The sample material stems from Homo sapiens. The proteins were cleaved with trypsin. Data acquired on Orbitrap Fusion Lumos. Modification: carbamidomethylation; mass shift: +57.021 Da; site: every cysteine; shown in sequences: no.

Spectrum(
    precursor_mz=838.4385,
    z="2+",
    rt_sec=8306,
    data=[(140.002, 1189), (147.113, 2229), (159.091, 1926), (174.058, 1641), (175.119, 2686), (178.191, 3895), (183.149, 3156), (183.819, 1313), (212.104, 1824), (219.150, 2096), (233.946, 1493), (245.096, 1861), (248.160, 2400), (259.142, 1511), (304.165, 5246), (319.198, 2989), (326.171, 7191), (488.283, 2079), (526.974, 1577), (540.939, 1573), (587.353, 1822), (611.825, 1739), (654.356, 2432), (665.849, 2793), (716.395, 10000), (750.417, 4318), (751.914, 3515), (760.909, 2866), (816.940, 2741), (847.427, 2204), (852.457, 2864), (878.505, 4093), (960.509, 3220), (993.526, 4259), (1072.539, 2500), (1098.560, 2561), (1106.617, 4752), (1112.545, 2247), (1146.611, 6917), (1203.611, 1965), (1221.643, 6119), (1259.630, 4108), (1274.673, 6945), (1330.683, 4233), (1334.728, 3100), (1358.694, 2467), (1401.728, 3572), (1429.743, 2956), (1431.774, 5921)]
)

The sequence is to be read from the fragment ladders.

The precursor appears at m/z 838.4385 with charge 2+; its neutral mass is 1674.862 Da.

Stepping through the y ions from the C-terminus, beginning from water plus a proton (19.018):
y1 175.119: +156.101 = R
y? 488.283: +313.164 = a gap that this step does not resolve
y? 587.353: +99.070 = V
y? 750.417: +163.064 = Y
y? 878.505: +128.088 = K
y? 993.526: +115.021 = D
y? 1106.617: +113.091 = L/I
y? 1221.643: +115.026 = D
y? 1334.728: +113.085 = L/I
y? 1431.774: +97.046 = P
Intact peptide (MH+) less the final y ion: 244.10 = possibly M(+15.99) + P

b-ion ladder, read starting at the N-terminus, from a single proton (1.007):
b1 174.058: +173.051 = M with the terminal +42.01
b2 245.096: +71.038 = A

Putting the steps together: (ac)-MAPLDLDKYV[313.164]R. This is not a full sequence. Leu and Ile weigh the same, so both are written L.

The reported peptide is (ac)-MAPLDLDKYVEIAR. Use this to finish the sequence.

Gap 313.164 -> EIA (313.164)
The peptide's calculated mass is 1674.865 Da.

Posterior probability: 99%
Interpreted peaks:
* 174.058 = b1
* 175.119 = y1
* 245.096 = b2
* 326.171 = PLD internal
* 488.283 = y4
* 587.353 = y5
* 716.395 = y12 2+
* 750.417 = y6
* 751.914 = y13 2+
* 878.505 = y7
* 993.526 = y8
* 1106.617 = y9
* 1221.643 = y10
* 1334.728 = y11
* 1431.774 = y12